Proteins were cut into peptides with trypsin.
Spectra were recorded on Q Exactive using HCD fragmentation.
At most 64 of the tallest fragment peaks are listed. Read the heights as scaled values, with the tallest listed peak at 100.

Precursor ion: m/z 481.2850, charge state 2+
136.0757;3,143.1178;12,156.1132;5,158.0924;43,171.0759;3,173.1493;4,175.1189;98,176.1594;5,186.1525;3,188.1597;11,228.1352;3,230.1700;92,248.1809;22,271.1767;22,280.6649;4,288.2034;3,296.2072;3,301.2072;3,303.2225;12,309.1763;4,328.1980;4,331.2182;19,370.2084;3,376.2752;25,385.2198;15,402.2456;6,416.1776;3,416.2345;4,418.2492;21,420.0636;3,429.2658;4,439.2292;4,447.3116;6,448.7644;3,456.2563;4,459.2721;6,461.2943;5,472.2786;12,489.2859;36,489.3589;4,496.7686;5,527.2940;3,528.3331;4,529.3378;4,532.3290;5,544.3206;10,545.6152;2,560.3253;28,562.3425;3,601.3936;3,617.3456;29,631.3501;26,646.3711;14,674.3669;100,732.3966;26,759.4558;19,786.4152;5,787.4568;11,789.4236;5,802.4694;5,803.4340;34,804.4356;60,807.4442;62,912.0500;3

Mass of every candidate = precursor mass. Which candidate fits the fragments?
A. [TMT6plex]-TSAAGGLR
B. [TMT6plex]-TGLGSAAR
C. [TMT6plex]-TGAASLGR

Pick A, [TMT6plex]-TSAAGGLR. Per candidate, the matched b and y ions number 12 for A, 4 for B and 6 for C.

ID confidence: almost certain
Interpreted peaks: 175.12: y1, 288.20: y2, 402.25: y4, 544.32: y6, 631.35: y7, 331.22: b1, 418.25: b2, 489.29: b3, 560.33: b4, 617.35: b5, 674.37: b6, 787.46: b7, 158.09: y1-NH3, 271.18: y2-NH3, 328.20: y3-NH3, 385.22: y4-NH3, 456.26: y5-NH3, 527.29: y6-NH3, 303.22: a1, 461.29: a3, 532.33: a4, 646.37: a6, 759.46: a7, 472.28: prec-H2O(2+), 228.14: int(GGL), 230.17: whole tag